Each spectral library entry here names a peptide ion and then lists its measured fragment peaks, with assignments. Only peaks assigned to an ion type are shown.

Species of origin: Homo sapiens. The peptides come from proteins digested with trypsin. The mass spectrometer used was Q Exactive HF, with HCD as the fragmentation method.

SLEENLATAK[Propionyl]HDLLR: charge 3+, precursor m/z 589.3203
173.093	3	AT internal
173.129	100	a2
175.119	16	y1
200.140	6	NL-CO internal
201.124	22	b2
215.140	5	LE-CO internal
228.136	5	NL internal
231.099	3	EE-CO internal
241.083	9	EE-H2O internal
243.133	4	LE internal
244.093	5	EN internal
259.093	7	EE internal
288.206	4	y2
330.168	3	b3
355.125	15	EEN-H2O internal
357.179	4	ENL internal
373.138	9	EEN internal
401.288	10	y3
419.250	4	y6²⁺
454.772	5	y7²⁺
505.293	10	y8²⁺
516.315	8	y4
531.807	4	y9-H2O²⁺
540.815	14	y9²⁺
597.358	6	y10²⁺
653.372	20	y5
709.901	4	y12-H2O²⁺
718.899	5	y12²⁺
719.404	5	y12²⁺ iso1
774.413	9	y13-H2O²⁺
783.416	15	y13²⁺
837.500	15	y6
908.534	20	y7
1009.583	34	y8
1080.619	27	y9
1193.702	5	y10
Certainty: 90%